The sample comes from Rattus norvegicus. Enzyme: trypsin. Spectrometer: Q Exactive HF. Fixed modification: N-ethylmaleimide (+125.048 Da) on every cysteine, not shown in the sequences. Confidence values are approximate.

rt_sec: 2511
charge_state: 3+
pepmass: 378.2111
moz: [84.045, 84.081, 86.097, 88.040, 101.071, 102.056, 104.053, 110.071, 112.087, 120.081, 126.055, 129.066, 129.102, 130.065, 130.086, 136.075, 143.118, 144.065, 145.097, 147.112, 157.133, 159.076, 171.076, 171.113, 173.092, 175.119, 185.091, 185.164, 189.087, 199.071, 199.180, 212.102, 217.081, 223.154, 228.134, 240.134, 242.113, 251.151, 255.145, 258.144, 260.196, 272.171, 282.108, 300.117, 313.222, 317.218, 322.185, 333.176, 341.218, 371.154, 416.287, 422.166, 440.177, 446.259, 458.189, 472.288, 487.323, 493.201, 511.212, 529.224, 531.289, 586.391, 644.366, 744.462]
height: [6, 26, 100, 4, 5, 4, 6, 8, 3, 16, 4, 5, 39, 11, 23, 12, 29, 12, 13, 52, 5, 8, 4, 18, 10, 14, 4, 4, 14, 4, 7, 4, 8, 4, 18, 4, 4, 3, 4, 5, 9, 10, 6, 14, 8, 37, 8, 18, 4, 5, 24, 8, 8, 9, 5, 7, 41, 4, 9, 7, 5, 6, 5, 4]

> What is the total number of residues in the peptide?
Residues: 12.

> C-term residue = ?
Lysine, written K.

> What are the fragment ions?
84.081  imm. K-NH3
86.097  imm. L/I
88.040  a1
129.102  y1-H2O
130.086  y1-NH3
143.118  int(AV-CO)
145.097  int(TA-CO)
147.112  y1
159.076  int(AS)
171.113  int(AV)
173.092  int(TA)
189.087  a2
199.071  b2-H2O
217.081  b2
228.134  int(AVG)
240.134  int(SAV-H2O)
258.144  int(SAV)
260.196  y2
300.117  b3-H2O
317.218  y3
341.218  int(AVAV)
371.154  b4-H2O
416.287  y4
458.189  b5-H2O
487.323  y5
529.224  b6-H2O
586.391  y6
744.462  y8

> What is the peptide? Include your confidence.
DTTASAVAVGLK
How sure: 99%
Alternative assignments: none